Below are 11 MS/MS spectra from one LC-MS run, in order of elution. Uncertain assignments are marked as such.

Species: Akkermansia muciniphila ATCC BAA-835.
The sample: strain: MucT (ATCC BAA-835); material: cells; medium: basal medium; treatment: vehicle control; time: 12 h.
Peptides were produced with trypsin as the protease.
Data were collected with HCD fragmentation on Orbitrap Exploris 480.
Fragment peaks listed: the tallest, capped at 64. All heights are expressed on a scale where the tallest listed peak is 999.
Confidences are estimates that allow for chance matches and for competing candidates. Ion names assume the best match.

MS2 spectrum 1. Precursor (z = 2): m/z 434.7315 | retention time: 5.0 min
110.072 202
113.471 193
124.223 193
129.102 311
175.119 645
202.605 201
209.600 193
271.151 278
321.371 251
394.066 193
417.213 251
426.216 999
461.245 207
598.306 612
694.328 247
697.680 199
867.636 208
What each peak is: 175.119: y1, 461.245: y4, 598.306: y5, 271.151: b2, 694.328: b6, 426.216: parent-NH3++, 110.072: Imm-H
Likeliest peptide: NRHSAQR
ID confidence: possible

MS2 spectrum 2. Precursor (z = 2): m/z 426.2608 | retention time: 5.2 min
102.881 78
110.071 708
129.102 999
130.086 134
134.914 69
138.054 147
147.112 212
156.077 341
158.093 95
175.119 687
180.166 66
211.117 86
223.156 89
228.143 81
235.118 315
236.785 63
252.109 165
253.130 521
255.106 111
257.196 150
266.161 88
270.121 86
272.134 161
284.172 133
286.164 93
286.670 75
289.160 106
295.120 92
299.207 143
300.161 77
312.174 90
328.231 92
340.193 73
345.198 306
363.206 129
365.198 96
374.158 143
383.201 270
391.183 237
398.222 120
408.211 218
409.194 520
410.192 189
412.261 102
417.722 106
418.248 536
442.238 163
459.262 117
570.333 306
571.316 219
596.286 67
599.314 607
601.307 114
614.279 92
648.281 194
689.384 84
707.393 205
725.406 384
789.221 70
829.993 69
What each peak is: none
Likeliest peptide: unknown

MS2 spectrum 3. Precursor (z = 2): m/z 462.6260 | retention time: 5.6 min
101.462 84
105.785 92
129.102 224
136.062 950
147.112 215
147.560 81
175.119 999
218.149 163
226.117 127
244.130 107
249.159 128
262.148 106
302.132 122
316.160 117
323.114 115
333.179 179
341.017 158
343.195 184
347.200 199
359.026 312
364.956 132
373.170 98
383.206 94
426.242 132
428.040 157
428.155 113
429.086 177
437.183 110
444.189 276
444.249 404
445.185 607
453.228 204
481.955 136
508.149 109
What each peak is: none
Likeliest peptide: unknown

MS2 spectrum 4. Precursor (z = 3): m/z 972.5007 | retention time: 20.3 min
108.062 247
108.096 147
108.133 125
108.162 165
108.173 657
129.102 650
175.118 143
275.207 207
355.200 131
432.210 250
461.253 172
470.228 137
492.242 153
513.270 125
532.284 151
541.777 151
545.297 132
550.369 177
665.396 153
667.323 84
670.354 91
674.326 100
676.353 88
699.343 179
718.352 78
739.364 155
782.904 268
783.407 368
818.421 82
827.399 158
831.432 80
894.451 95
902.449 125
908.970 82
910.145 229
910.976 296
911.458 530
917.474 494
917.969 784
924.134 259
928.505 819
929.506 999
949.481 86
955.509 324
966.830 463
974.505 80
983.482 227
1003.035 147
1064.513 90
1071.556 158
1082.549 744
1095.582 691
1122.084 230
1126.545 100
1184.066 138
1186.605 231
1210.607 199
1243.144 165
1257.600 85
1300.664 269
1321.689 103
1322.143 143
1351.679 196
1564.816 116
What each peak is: none
Likeliest peptide: unidentified

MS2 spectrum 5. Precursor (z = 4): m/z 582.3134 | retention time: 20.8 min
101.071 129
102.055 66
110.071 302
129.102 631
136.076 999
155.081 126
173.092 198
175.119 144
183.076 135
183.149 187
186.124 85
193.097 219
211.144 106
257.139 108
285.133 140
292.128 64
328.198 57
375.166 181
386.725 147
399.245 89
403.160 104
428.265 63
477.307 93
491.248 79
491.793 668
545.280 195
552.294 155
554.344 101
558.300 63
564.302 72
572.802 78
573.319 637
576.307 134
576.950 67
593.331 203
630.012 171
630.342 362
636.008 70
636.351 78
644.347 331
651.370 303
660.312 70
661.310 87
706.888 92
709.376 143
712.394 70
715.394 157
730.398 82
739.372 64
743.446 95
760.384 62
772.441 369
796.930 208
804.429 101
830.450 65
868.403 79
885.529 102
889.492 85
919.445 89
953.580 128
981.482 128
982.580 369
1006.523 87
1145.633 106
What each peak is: none
Likeliest peptide: unassigned
Seems to contain ions of: EAGYQGKYQGVYPIKVNQQR, 4+, precursor 582.31. Ions: 175.119: y1, 545.280: y4, 644.347: y5, 772.441: y6, 885.529: y7, 982.580: y8

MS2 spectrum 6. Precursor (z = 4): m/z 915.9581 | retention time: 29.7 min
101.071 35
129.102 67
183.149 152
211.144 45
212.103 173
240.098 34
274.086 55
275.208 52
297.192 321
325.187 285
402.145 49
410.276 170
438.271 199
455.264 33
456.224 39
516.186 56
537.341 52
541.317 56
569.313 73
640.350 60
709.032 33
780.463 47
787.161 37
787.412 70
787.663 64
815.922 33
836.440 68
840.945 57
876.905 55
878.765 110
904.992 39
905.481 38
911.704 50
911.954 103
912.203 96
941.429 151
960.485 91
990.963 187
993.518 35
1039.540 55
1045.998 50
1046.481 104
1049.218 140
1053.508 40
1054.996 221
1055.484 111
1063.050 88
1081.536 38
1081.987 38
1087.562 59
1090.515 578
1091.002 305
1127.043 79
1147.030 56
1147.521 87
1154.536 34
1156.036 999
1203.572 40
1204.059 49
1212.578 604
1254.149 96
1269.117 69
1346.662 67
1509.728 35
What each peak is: 840.945: y16++, 904.992: y17++, 1063.050: y20++, 709.032: y20+++, 1254.149: y23++, 836.440: y23+++, 1049.218: y29+++, 274.086: b2, 402.145: b3, 516.186: b4, 1154.536: b10, 990.963: b17++, 1203.572: b22-NH3++, 911.704: parent-NH3++++, 101.071: Imm-Q, 911.954: parent-NH3++++ M+1, 912.203: parent-NH3++++ M+2
Likeliest peptide: (ac)-CQQNPAVNKEPWVSNDKSQLGGFVYRPGVSSAR
ID confidence: possible

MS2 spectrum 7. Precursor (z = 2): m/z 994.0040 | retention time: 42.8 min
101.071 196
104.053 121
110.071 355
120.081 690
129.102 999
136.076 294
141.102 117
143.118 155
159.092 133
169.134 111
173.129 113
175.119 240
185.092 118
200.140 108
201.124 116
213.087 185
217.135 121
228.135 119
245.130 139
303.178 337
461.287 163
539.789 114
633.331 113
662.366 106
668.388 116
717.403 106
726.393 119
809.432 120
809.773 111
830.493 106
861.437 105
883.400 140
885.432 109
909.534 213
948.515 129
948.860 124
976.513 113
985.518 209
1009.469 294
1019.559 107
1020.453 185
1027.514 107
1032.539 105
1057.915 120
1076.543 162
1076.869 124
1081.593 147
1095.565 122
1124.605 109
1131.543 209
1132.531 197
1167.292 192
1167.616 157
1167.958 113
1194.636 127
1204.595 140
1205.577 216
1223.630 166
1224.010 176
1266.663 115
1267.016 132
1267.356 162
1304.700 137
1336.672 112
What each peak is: none
Likeliest peptide: not identified

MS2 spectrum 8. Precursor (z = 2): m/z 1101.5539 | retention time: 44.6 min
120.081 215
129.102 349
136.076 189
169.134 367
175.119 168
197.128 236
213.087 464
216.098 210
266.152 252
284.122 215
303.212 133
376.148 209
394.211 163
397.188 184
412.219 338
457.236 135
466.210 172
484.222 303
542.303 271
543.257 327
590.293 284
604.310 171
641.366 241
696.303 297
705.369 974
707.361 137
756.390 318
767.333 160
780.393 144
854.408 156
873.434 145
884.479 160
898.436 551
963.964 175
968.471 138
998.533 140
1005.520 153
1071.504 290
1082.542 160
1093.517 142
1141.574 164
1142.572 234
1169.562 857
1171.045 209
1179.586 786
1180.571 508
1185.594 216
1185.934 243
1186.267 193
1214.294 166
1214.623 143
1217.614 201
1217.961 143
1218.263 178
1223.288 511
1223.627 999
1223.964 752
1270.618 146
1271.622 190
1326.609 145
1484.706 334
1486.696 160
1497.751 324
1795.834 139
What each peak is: none
Likeliest peptide: not identified
Seems to contain ions of: SGGLAAFIDVEHALDPQYAAR, 2+, precursor 1101.06. Ions: 175.119: y1, 604.310: b7, 705.369: y6, 1141.574: y10, 1270.618: y11, 1484.706: y13

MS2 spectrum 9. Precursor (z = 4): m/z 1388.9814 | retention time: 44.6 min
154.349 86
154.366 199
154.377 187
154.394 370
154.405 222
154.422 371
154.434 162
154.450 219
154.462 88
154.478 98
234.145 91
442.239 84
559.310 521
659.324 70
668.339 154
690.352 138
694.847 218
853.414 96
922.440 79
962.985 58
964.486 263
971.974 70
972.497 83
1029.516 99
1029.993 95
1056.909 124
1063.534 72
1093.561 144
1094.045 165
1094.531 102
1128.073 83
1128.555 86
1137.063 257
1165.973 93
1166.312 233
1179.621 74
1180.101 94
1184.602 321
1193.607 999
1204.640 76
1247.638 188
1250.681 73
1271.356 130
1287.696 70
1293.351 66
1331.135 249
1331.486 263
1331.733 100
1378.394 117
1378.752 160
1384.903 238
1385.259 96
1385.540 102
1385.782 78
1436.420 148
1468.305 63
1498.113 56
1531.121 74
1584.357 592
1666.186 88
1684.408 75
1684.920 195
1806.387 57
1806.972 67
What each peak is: none
Likeliest peptide: unknown

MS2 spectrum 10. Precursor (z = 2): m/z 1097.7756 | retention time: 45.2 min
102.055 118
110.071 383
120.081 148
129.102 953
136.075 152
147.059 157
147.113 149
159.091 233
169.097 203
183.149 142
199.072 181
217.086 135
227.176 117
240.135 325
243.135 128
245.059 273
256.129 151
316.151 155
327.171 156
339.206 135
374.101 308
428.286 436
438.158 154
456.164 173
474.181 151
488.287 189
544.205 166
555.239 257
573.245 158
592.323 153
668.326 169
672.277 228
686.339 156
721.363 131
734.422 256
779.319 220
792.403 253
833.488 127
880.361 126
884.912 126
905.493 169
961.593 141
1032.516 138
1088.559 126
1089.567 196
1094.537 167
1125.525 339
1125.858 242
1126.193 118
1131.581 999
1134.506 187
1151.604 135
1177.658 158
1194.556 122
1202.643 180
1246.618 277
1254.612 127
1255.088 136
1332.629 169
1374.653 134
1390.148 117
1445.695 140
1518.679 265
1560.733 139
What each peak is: none
Likeliest peptide: unknown

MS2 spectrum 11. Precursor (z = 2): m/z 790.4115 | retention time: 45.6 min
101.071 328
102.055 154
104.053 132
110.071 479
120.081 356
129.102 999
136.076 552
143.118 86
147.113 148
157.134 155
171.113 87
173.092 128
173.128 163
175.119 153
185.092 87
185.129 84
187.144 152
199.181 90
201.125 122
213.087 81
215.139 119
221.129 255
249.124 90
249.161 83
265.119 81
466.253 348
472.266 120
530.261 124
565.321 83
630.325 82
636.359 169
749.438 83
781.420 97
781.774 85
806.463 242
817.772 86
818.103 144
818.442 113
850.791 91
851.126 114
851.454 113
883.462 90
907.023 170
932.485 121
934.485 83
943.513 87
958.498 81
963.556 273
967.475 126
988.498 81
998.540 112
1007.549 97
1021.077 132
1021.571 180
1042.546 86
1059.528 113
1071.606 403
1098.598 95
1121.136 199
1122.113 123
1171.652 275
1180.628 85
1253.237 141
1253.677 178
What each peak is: none
Likeliest peptide: not identified